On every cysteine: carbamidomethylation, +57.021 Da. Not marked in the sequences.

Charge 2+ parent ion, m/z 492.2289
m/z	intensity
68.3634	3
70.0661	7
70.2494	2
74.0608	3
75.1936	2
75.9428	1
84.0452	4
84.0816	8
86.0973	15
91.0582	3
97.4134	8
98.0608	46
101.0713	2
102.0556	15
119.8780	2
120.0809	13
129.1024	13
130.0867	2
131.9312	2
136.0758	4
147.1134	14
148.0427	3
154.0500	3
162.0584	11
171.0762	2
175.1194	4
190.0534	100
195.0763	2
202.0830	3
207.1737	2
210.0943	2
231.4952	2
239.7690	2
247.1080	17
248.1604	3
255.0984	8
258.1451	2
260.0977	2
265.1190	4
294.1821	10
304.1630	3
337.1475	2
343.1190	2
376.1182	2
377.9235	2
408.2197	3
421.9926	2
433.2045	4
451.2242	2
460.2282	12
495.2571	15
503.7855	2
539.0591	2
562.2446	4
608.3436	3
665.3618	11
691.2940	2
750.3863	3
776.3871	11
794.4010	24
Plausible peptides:
- [+42.0106]-M[+15.9949]EGISNFK, near certain
Mods: acetylation on the N-terminus and oxidation on M1
Elemental formula: C42H66N10O15S
Mass error: +0.3 ppm
Explained intensity: 64%
Cleavages seen: 7 of 7
Protein's organism: Homo sapiens
Neutral mass: 982.443 Da
Order taken from the database: none
Ion assignments:
* 147.1134 = y1 +K
* 294.1821 = y2 +F
* 408.2197 = y3 +N
* 495.2571 = y4 +S
* 608.3436 = y5 +I
* 665.3618 = y6 +G
* 794.4010 = y7 +E
* 190.0534 = b1 +[+42.0106]-M[+15.9949]
* 376.1182 = b3 +EG
* 129.1024 = y1-18
* 130.0867 = y1-17
* 776.3871 = y7-18
* 255.0984 = b2-64
* 162.0584 = a1
* 460.2282 = precursor-64^2
* 202.0830 = internal-SN
* 258.1451 = internal-GIS
* 84.0452 = immonium E-18
* 84.0816 = immonium K-17
* 86.0973 = immonium L/I
* 102.0556 = immonium E
* 120.0809 = immonium F

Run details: The biological source of the sample is Homo sapiens. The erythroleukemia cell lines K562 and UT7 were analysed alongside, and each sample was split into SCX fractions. Sample conditions: strain: K562; material: cultured cells; fraction: SCX fraction 1; method: Q Exactive, label-free. Enzymatic digestion was performed using trypsin. The experiment used HCD for fragmentation.